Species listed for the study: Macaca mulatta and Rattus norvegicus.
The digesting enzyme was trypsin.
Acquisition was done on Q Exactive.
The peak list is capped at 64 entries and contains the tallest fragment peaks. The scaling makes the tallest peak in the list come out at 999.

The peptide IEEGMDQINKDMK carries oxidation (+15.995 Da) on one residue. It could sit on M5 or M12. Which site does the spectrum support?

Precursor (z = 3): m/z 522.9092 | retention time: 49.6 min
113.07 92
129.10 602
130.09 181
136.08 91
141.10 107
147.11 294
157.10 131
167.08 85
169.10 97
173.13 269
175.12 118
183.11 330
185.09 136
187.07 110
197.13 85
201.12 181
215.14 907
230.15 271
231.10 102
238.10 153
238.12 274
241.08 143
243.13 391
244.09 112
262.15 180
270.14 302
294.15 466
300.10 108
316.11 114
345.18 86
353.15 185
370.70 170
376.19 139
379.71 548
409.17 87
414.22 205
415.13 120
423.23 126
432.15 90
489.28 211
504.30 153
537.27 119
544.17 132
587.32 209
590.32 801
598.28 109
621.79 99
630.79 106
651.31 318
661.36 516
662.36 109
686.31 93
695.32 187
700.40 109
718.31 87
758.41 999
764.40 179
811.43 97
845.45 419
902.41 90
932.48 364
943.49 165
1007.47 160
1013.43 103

IEEGMDQINKDM(ox)K, modified at M12. Judged by y2 at 294.15, y5 at 651.31 and y6 at 764.40, the fit is to M12 and not to M5.

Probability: 99%
Peaks accounted for:
y1	147.11
y2	294.15
y3	409.17
y4	537.27
y5	651.31
y6	764.40
y8	1007.47
y10^2+	598.28
b2	243.13
y1-H2O	129.10
y1-NH3	130.09
y2-CH4SO	230.15
y3-CH4SO	345.18
y5-CH4SO	587.32
y6-CH4SO	700.40
y8-CH4SO	943.49
y12-H2O^2+	718.31
b9-NH3	1013.43
a2	215.14
int EEG	316.11
int GMDQ	432.15
Another precursor seems to contribute: LSSPATLNSR (2+), giving y1 175.12, b2 201.12, y2 262.15, y3 376.19, y4 489.28, y5 590.32, y6 661.36, y7 758.41, y8 845.45, y9 932.48